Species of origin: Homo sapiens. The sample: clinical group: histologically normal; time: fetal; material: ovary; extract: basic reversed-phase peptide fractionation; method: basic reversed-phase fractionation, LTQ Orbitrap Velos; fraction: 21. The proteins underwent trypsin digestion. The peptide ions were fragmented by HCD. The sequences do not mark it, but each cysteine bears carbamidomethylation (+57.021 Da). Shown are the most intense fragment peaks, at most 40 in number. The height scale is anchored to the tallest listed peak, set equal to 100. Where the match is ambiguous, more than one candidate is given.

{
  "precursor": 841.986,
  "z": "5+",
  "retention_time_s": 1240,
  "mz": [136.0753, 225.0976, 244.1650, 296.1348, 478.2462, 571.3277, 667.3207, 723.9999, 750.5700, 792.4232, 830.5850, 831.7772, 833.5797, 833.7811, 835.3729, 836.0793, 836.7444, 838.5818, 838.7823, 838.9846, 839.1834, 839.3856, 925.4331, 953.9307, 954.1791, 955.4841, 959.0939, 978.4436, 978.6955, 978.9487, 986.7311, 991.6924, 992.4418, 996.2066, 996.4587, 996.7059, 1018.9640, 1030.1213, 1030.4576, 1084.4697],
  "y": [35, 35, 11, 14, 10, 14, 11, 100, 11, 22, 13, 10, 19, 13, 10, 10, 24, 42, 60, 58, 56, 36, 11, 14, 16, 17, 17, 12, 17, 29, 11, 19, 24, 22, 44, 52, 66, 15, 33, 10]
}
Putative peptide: SHAVDKIQNTLHCCGVTDYRDWTDTNYYSEKGFPK 60%; else anything else 40%
Measured neutral mass: 4204.894 Da
Fragment assignments:
- 136.0753: imm(Y)
- 225.0976: b2
- 244.1650: y2
- 296.1348: b3
- 478.2462: y8²⁺
- 667.3207: y11²⁺
- 723.9999: y17³⁺
- 792.4232: y7
- 838.5818: parent-NH3⁵⁺
- 838.7823: parent-NH3⁵⁺+i
- 838.9846: parent-NH3⁵⁺+2i
- 839.1834: parent-NH3⁵⁺+3i
- 955.4841: y8
- 1018.9640: b18²⁺
- 1030.1213: b26³⁺
- 1030.4576: b26³⁺+i
- 1084.4697: b27³⁺